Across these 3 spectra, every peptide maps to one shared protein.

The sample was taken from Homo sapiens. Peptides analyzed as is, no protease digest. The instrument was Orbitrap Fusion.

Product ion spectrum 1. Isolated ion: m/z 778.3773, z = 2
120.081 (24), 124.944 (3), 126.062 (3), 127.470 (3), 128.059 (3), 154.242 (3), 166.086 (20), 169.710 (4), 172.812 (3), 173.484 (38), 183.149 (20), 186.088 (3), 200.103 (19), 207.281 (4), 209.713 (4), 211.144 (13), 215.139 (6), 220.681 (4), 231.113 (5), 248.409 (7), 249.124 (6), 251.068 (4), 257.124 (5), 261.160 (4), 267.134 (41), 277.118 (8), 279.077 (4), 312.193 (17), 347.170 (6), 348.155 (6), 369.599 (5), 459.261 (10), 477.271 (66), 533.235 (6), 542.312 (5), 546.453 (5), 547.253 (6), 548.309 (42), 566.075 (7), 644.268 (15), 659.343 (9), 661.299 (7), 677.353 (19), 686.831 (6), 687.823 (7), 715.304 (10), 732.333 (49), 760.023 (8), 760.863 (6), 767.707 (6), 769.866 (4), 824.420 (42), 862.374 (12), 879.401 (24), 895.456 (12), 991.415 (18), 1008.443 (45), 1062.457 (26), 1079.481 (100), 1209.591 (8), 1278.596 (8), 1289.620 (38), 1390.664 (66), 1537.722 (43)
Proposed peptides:
#1 AQFEANAFEAPLTF	very high
Fragment ions:
* 120.081 = imm. F
* 166.086 = y1
* 183.149 = internal PL-CO
* 186.088 = internal AN
* 200.103 = b2
* 211.144 = internal PL
* 215.139 = internal LT
* 249.124 = y2-H2O
* 257.124 = internal ANA
* 267.134 = y2
* 277.118 = internal FE
* 312.193 = internal PLT
* 347.170 = b3
* 348.155 = internal FEA
* 459.261 = y4-H2O
* 477.271 = y4
* 547.253 = b5
* 548.309 = y5
* 644.268 = b6-NH3
* 659.343 = y6-H2O
* 661.299 = b6
* 677.353 = y6
* 715.304 = b7-NH3
* 732.333 = b7
* 769.866 = precursor-NH3++
* 824.420 = y7
* 862.374 = b8-NH3
* 879.401 = b8
* 895.456 = y8
* 991.415 = b9-NH3
* 1008.443 = b9
* 1062.457 = b10-NH3
* 1079.481 = b10
* 1209.591 = y11
* 1289.620 = b12
* 1390.664 = b13

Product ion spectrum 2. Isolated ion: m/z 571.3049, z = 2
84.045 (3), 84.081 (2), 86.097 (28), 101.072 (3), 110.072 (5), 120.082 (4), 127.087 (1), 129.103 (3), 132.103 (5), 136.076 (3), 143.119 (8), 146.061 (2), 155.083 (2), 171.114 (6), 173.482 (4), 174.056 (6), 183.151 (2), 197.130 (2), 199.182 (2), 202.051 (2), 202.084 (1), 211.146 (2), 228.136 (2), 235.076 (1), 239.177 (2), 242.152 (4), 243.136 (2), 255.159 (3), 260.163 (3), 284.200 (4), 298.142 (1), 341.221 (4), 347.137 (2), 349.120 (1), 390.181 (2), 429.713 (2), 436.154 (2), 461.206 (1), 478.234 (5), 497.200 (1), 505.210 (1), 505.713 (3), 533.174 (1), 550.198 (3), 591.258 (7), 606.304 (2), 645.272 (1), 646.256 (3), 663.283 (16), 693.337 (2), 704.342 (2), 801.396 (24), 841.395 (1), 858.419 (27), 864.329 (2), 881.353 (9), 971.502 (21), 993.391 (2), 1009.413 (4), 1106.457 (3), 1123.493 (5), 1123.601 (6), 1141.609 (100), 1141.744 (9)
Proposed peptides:
#1 GLLGPISNHSF	very high
Fragment ions:
* 86.097 = imm. L/I
* 110.072 = imm. H
* 120.082 = imm. F
* 143.119 = a2
* 171.114 = b2
* 284.200 = b3
* 341.221 = b4
* 390.181 = y3
* 429.713 = y8++
* 591.258 = y5
* 704.342 = y6
* 801.396 = y7
* 841.395 = y8-NH3
* 858.419 = y8
* 971.502 = y9
* 1141.609 = precursor

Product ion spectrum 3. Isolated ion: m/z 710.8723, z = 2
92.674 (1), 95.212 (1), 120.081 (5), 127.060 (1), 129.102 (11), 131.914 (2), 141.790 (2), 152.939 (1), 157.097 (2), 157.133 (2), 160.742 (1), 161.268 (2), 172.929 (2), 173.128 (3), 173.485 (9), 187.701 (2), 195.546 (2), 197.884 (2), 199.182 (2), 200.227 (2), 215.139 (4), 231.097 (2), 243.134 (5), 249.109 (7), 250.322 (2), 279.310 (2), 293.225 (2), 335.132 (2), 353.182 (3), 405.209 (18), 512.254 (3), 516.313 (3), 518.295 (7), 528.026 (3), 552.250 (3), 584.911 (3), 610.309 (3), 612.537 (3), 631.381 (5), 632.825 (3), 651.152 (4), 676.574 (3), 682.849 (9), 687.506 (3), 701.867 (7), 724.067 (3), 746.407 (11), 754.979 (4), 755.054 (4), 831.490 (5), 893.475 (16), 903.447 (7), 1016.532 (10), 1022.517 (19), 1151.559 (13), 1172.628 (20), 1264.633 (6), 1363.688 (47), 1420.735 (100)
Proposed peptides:
#1 GVLEEFDLIRTE	very high
Fragment ions:
* 120.081 = imm. F
* 129.102 = a2
* 157.097 = b2
* 215.139 = internal LE-CO
* 231.097 = y2-H2O
* 243.134 = internal LE
* 249.109 = y2
* 405.209 = y3
* 518.295 = y4
* 631.381 = y5
* 632.825 = y10++
* 701.867 = precursor-H2O++
* 746.407 = y6
* 893.475 = y7
* 903.447 = b8
* 1016.532 = b9
* 1022.517 = y8
* 1151.559 = y9
* 1172.628 = b10
* 1264.633 = y10
* 1420.735 = precursor

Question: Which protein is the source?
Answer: Breast cancer type 2 susceptibility protein (BRCA2, P51587).